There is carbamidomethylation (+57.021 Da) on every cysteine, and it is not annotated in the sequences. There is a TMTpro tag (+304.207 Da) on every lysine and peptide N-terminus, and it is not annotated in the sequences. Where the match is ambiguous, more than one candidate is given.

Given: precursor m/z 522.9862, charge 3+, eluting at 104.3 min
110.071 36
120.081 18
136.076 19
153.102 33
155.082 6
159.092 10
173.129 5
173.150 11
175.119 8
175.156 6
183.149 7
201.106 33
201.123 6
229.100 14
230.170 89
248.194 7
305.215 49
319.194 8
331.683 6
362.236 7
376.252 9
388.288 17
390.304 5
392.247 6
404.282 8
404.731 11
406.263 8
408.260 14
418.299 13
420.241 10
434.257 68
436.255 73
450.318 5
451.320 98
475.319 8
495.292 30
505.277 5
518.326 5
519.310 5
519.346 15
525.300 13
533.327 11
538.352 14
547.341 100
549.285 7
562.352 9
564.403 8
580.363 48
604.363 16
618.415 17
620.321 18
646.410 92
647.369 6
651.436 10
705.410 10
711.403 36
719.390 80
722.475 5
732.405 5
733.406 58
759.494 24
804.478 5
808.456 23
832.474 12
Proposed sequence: EIVLPMEK (99%)
Elemental formula: C59[13C]14H125N11[15N]4O19S | Error: +1.3 ppm | Matched intensity: 42% | Bond coverage: 7 of 7 | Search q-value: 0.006 | Organism: Homo sapiens | Measured neutral mass: 1565.937 Da | Residues the ladder does not order: none
Ions assigned:
110.071 36 ?
120.081 18 ?
136.076 19 ?
153.102 33 ?
155.082 6 ?
159.092 10 ?
173.129 5 ?
173.150 11 ?
175.119 8 ?
175.156 6 ?
183.149 7 ?
201.106 33 ?
201.123 6 ?
229.100 14 ?
230.170 89 ?
248.194 7 ?
305.215 49 intact tag
319.194 8 ?
331.683 6 ?
362.236 7 ?
376.252 9 ?
388.288 17 ?
390.304 5 ?
392.247 6 ?
404.282 8 ?
404.731 11 y4^2+
406.263 8 a1
408.260 14 ?
418.299 13 ?
420.241 10 ?
434.257 68 b1
436.255 73 ?
450.318 5 ?
451.320 98 y1
475.319 8 ?
495.292 30 ?
505.277 5 ?
518.326 5 ?
519.310 5 ?
519.346 15 a2
525.300 13 ?
533.327 11 ?
538.352 14 ?
547.341 100 b2
549.285 7 ?
562.352 9 y2-18
564.403 8 ?
580.363 48 y2
604.363 16 ?
618.415 17 a3
620.321 18 ?
646.410 92 b3
647.369 6 ?
651.436 10 ?
705.410 10 ?
711.403 36 y3
719.390 80 ?
722.475 5 ?
732.405 5 ?
733.406 58 ?
759.494 24 b4
804.478 5 ?
808.456 23 y4
832.474 12 ?

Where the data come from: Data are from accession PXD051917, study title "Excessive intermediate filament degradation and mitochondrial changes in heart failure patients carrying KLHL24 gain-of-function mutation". Taxonomy: Homo sapiens. Digestion protease: trypsin. Mass spectrometer Orbitrap Exploris 480, fragmentation HCD.